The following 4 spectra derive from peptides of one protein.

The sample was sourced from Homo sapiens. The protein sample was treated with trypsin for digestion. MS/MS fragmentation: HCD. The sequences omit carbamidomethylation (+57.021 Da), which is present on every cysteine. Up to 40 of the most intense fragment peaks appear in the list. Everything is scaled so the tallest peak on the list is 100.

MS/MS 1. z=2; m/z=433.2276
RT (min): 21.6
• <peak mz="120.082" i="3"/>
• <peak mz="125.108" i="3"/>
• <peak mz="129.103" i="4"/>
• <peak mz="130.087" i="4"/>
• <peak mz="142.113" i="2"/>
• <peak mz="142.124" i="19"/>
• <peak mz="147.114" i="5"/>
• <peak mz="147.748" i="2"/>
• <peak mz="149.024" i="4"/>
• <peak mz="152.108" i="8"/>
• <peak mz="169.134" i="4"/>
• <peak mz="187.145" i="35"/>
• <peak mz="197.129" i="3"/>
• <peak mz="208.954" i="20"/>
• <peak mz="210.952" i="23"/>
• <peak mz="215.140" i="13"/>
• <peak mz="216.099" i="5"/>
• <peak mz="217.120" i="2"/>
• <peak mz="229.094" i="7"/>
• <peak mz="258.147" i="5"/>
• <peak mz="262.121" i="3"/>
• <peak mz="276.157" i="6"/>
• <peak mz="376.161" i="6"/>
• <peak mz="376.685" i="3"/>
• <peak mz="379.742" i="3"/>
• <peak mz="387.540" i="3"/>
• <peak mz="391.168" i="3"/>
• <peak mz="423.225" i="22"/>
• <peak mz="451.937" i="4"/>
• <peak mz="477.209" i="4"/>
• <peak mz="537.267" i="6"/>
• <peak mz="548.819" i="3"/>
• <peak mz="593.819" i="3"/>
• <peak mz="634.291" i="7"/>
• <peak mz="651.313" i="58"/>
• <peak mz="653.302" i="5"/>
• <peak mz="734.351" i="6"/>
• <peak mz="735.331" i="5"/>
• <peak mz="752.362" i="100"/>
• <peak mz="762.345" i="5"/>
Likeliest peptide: LTNNFEK (99%)
Ions assigned:
• <peak mz="120.082" i="3"/> [imm F]
• <peak mz="125.108" i="3"/> [unknown]
• <peak mz="129.103" i="4"/> [y1-H2O]
• <peak mz="130.087" i="4"/> [y1-NH3]
• <peak mz="142.113" i="2"/> [unknown]
• <peak mz="142.124" i="19"/> [unknown]
• <peak mz="147.114" i="5"/> [y1]
• <peak mz="147.748" i="2"/> [unknown]
• <peak mz="149.024" i="4"/> [unknown]
• <peak mz="152.108" i="8"/> [unknown]
• <peak mz="169.134" i="4"/> [unknown]
• <peak mz="187.145" i="35"/> [a2]
• <peak mz="197.129" i="3"/> [b2-H2O]
• <peak mz="208.954" i="20"/> [unknown]
• <peak mz="210.952" i="23"/> [unknown]
• <peak mz="215.140" i="13"/> [b2]
• <peak mz="216.099" i="5"/> [internal-TN]
• <peak mz="217.120" i="2"/> [unknown]
• <peak mz="229.094" i="7"/> [internal-NN]
• <peak mz="258.147" i="5"/> [y2-H2O]
• <peak mz="262.121" i="3"/> [internal-NF]
• <peak mz="276.157" i="6"/> [y2]
• <peak mz="376.161" i="6"/> [internal-NNF]
• <peak mz="376.685" i="3"/> [y6^2+]
• <peak mz="379.742" i="3"/> [unknown]
• <peak mz="387.540" i="3"/> [unknown]
• <peak mz="391.168" i="3"/> [unknown]
• <peak mz="423.225" i="22"/> [y3]
• <peak mz="451.937" i="4"/> [unknown]
• <peak mz="477.209" i="4"/> [internal-TNNF]
• <peak mz="537.267" i="6"/> [y4]
• <peak mz="548.819" i="3"/> [unknown]
• <peak mz="593.819" i="3"/> [unknown]
• <peak mz="634.291" i="7"/> [y5-NH3]
• <peak mz="651.313" i="58"/> [y5]
• <peak mz="653.302" i="5"/> [unknown]
• <peak mz="734.351" i="6"/> [y6-H2O]
• <peak mz="735.331" i="5"/> [y6-NH3]
• <peak mz="752.362" i="100"/> [y6]
• <peak mz="762.345" i="5"/> [unknown]

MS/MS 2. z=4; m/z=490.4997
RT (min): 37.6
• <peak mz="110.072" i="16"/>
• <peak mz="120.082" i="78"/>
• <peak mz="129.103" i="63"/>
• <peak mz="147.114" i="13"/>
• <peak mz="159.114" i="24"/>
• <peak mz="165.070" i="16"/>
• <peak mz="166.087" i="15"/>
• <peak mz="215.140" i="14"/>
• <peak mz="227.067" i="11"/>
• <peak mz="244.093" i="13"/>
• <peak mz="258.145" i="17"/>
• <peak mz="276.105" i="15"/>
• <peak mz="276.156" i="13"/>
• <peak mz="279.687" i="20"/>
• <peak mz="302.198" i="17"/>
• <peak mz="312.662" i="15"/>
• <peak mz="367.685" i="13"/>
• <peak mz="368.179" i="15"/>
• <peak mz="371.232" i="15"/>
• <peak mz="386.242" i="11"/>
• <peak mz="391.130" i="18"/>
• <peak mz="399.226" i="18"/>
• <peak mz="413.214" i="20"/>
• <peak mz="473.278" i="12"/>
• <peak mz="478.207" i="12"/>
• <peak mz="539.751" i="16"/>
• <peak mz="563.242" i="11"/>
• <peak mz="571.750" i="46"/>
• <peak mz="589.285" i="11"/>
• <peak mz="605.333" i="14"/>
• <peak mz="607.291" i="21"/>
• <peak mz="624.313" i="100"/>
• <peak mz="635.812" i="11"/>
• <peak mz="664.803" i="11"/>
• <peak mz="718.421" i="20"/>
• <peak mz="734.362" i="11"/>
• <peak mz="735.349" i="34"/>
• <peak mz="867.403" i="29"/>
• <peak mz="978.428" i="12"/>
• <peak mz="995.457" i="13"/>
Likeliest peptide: IKELFSVM(ox)QDQPNHEK (99%)
Ions assigned:
• <peak mz="110.072" i="16"/> [imm H]
• <peak mz="120.082" i="78"/> [imm F]
• <peak mz="129.103" i="63"/> [y1-H2O]
• <peak mz="147.114" i="13"/> [y1]
• <peak mz="159.114" i="24"/> [unknown]
• <peak mz="165.070" i="16"/> [unknown]
• <peak mz="166.087" i="15"/> [unknown]
• <peak mz="215.140" i="14"/> [unknown]
• <peak mz="227.067" i="11"/> [unknown]
• <peak mz="244.093" i="13"/> [internal-QD]
• <peak mz="258.145" i="17"/> [y2-H2O]
• <peak mz="276.105" i="15"/> [internal-M(ox)Q]
• <peak mz="276.156" i="13"/> [y2]
• <peak mz="279.687" i="20"/> [unknown]
• <peak mz="302.198" i="17"/> [unknown]
• <peak mz="312.662" i="15"/> [y5^2+]
• <peak mz="367.685" i="13"/> [y6-H2O^2+]
• <peak mz="368.179" i="15"/> [y6-NH3^2+]
• <peak mz="371.232" i="15"/> [b3]
• <peak mz="386.242" i="11"/> [unknown]
• <peak mz="391.130" i="18"/> [internal-M(ox)QD]
• <peak mz="399.226" i="18"/> [unknown]
• <peak mz="413.214" i="20"/> [y3]
• <peak mz="473.278" i="12"/> [unknown]
• <peak mz="478.207" i="12"/> [internal-PNHE]
• <peak mz="539.751" i="16"/> [y9-CH4SO^2+]
• <peak mz="563.242" i="11"/> [y9-NH3^2+]
• <peak mz="571.750" i="46"/> [y9^2+]
• <peak mz="589.285" i="11"/> [unknown]
• <peak mz="605.333" i="14"/> [unknown]
• <peak mz="607.291" i="21"/> [y5-NH3]
• <peak mz="624.313" i="100"/> [y5]
• <peak mz="635.812" i="11"/> [unknown]
• <peak mz="664.803" i="11"/> [y11^2+]
• <peak mz="718.421" i="20"/> [b6]
• <peak mz="734.362" i="11"/> [y6-H2O]
• <peak mz="735.349" i="34"/> [y6-NH3]
• <peak mz="867.403" i="29"/> [y7]
• <peak mz="978.428" i="12"/> [y8-NH3]
• <peak mz="995.457" i="13"/> [y8]

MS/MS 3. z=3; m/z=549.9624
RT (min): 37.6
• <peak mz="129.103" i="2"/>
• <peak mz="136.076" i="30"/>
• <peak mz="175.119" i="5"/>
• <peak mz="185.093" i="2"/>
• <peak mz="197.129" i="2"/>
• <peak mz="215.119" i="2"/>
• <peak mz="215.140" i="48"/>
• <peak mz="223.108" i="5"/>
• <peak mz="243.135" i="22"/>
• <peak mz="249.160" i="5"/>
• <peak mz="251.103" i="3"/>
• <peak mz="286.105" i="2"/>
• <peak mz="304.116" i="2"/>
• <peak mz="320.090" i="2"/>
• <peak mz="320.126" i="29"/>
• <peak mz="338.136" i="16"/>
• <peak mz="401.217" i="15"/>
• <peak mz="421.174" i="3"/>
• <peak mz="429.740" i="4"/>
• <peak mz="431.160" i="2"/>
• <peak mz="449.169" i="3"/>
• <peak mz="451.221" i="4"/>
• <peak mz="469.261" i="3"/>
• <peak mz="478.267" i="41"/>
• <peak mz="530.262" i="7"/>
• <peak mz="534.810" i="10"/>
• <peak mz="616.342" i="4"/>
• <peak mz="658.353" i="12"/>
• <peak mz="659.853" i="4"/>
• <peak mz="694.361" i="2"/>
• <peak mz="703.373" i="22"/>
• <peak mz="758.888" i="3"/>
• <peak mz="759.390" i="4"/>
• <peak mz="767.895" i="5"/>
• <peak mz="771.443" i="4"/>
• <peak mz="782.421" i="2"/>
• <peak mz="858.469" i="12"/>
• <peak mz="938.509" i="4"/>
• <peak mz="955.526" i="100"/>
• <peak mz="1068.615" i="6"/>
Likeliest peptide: LESSYLPSIKEPER (99%)
Ions assigned:
• <peak mz="129.103" i="2"/> [unknown]
• <peak mz="136.076" i="30"/> [imm Y]
• <peak mz="175.119" i="5"/> [y1]
• <peak mz="185.093" i="2"/> [internal-PS]
• <peak mz="197.129" i="2"/> [unknown]
• <peak mz="215.119" i="2"/> [unknown]
• <peak mz="215.140" i="48"/> [a2]
• <peak mz="223.108" i="5"/> [internal-SY-CO]
• <peak mz="243.135" i="22"/> [b2]
• <peak mz="249.160" i="5"/> [unknown]
• <peak mz="251.103" i="3"/> [internal-SY]
• <peak mz="286.105" i="2"/> [internal-ESS-H2O]
• <peak mz="304.116" i="2"/> [internal-ESS]
• <peak mz="320.090" i="2"/> [unknown]
• <peak mz="320.126" i="29"/> [internal-SSY-H2O]
• <peak mz="338.136" i="16"/> [internal-SSY]
• <peak mz="401.217" i="15"/> [y3]
• <peak mz="421.174" i="3"/> [unknown]
• <peak mz="429.740" i="4"/> [y7^2+]
• <peak mz="431.160" i="2"/> [unknown]
• <peak mz="449.169" i="3"/> [unknown]
• <peak mz="451.221" i="4"/> [internal-SSYL]
• <peak mz="469.261" i="3"/> [y8-H2O^2+]
• <peak mz="478.267" i="41"/> [y8^2+]
• <peak mz="530.262" i="7"/> [y4]
• <peak mz="534.810" i="10"/> [y9^2+]
• <peak mz="616.342" i="4"/> [y10^2+]
• <peak mz="658.353" i="12"/> [y5]
• <peak mz="659.853" i="4"/> [y11^2+]
• <peak mz="694.361" i="2"/> [y12-H2O^2+]
• <peak mz="703.373" i="22"/> [y12^2+]
• <peak mz="758.888" i="3"/> [y13-H2O^2+]
• <peak mz="759.390" i="4"/> [y13-NH3^2+]
• <peak mz="767.895" i="5"/> [y13^2+]
• <peak mz="771.443" i="4"/> [y6]
• <peak mz="782.421" i="2"/> [unknown]
• <peak mz="858.469" i="12"/> [y7]
• <peak mz="938.509" i="4"/> [y8-NH3]
• <peak mz="955.526" i="100"/> [y8]
• <peak mz="1068.615" i="6"/> [y9]

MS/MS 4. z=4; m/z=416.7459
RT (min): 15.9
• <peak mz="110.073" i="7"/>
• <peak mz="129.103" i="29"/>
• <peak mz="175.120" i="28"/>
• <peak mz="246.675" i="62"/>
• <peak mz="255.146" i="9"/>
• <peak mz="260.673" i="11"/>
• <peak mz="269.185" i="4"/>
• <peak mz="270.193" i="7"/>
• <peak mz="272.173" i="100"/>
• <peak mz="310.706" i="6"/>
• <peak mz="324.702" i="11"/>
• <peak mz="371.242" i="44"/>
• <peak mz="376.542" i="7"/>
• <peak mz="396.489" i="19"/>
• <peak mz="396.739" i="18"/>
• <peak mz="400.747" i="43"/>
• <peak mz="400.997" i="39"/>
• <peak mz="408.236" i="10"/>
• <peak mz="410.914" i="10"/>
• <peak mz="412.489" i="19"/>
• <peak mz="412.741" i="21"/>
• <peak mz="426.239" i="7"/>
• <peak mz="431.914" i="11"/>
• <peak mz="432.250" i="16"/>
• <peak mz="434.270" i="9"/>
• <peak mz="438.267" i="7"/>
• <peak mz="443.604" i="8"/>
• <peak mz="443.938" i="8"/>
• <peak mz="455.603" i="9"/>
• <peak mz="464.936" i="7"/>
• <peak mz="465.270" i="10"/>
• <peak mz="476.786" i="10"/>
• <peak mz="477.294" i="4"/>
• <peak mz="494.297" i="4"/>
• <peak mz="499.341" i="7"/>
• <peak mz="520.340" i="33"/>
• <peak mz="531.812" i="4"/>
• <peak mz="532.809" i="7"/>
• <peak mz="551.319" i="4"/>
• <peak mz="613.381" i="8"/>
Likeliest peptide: LRLHQM(ox)KQNKVPR (99%)
Ions assigned:
• <peak mz="110.073" i="7"/> [imm H]
• <peak mz="129.103" i="29"/> [unknown]
• <peak mz="175.120" i="28"/> [y1]
• <peak mz="246.675" i="62"/> [unknown]
• <peak mz="255.146" i="9"/> [y2-NH3]
• <peak mz="260.673" i="11"/> [b4^2+]
• <peak mz="269.185" i="4"/> [unknown]
• <peak mz="270.193" i="7"/> [b2]
• <peak mz="272.173" i="100"/> [y2]
• <peak mz="310.706" i="6"/> [unknown]
• <peak mz="324.702" i="11"/> [b5^2+]
• <peak mz="371.242" i="44"/> [y3]
• <peak mz="376.542" i="7"/> [unknown]
• <peak mz="396.489" i="19"/> [unknown]
• <peak mz="396.739" i="18"/> [unknown]
• <peak mz="400.747" i="43"/> [precursor-CH4SO^4+]
• <peak mz="400.997" i="39"/> [precursor-CH4SO^4+ 13C]
• <peak mz="408.236" i="10"/> [unknown]
• <peak mz="410.914" i="10"/> [unknown]
• <peak mz="412.489" i="19"/> [precursor-NH3^4+]
• <peak mz="412.741" i="21"/> [precursor-NH3^4+ 13C]
• <peak mz="426.239" i="7"/> [unknown]
• <peak mz="431.914" i="11"/> [b10^3+]
• <peak mz="432.250" i="16"/> [b10^3+ 13C]
• <peak mz="434.270" i="9"/> [unknown]
• <peak mz="438.267" i="7"/> [unknown]
• <peak mz="443.604" i="8"/> [unknown]
• <peak mz="443.938" i="8"/> [unknown]
• <peak mz="455.603" i="9"/> [unknown]
• <peak mz="464.936" i="7"/> [b11^3+]
• <peak mz="465.270" i="10"/> [b11^3+ 13C]
• <peak mz="476.786" i="10"/> [unknown]
• <peak mz="477.294" i="4"/> [unknown]
• <peak mz="494.297" i="4"/> [unknown]
• <peak mz="499.341" i="7"/> [y4]
• <peak mz="520.340" i="33"/> [b4]
• <peak mz="531.812" i="4"/> [unknown]
• <peak mz="532.809" i="7"/> [unknown]
• <peak mz="551.319" i="4"/> [unknown]
• <peak mz="613.381" i="8"/> [y5]

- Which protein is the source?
  Deuterosome assembly protein 1 (DEUP1, Q05D60).

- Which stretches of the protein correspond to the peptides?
  LTNNFEK (103-109), LRLHQMKQNKVPR (110-122), LESSYLPSIKEPER (313-326), IKELFSVMQDQPNHEK (328-343).

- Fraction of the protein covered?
  Coverage: 50 of 604 residues, 8%.